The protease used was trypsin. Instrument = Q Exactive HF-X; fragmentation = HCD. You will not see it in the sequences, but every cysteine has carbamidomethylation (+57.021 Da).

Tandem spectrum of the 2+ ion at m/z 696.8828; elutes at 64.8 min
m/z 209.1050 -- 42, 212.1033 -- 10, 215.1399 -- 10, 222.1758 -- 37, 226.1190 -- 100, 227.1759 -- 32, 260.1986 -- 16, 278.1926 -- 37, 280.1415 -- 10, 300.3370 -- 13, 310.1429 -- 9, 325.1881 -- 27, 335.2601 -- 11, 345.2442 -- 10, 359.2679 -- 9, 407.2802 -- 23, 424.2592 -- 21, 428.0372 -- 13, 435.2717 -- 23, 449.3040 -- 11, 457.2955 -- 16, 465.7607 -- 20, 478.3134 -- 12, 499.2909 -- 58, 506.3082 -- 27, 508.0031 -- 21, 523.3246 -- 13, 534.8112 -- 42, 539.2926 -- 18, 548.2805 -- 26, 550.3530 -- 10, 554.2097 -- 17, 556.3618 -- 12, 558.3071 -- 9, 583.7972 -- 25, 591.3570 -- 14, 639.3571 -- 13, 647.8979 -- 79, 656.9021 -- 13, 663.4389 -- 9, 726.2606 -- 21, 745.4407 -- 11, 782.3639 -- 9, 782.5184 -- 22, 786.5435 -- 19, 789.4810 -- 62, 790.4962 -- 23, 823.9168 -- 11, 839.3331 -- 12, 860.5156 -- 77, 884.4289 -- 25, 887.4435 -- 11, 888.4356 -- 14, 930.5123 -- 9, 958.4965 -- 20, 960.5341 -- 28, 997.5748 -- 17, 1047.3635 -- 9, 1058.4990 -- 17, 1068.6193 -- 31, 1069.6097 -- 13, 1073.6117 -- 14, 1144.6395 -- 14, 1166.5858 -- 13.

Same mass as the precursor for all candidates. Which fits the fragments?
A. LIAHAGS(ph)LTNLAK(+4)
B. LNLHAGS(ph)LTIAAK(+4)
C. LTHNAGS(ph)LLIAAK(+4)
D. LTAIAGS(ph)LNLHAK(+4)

Answer: A, LIAHAGS(ph)LTNLAK(+4). Matched b and y ions by option: 14 for A, 1 for B, 2 for C and 2 for D.

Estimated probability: 99%
Labelled peaks: 222.1758 (y2 +AK(+4)) | 335.2601 (y3 +L) | 449.3040 (y4 +N) | 550.3530 (y5 +T) | 663.4389 (y6 +L) | 887.4435 (y8 +GS(ph)) | 958.4965 (y9 +A) | 548.2805 (y10^2+ +H) | 1166.5858 (y11 +A) | 583.7972 (y11^2+) | 227.1759 (b2 +LI) | 435.2717 (b4 +AH) | 506.3082 (b5 +A) | 1058.4990 (b10) | 789.4810 (y8-98) | 860.5156 (y9-98) | 997.5748 (y10-98) | 499.2909 (y10-98^2+) | 1068.6193 (y11-98) | 534.8112 (y11-98^2+) | 591.3570 (y12-98^2+) | 745.4407 (b8-98) | 960.5341 (b10-98) | 1073.6117 (b11-98) | 1144.6395 (b12-98) | 407.2802 (a4) | 478.3134 (a5) | 647.8979 (prec-98^2+) | 209.1050 (AH internal) | 215.1399 (LT internal) | 280.1415 (AHA internal)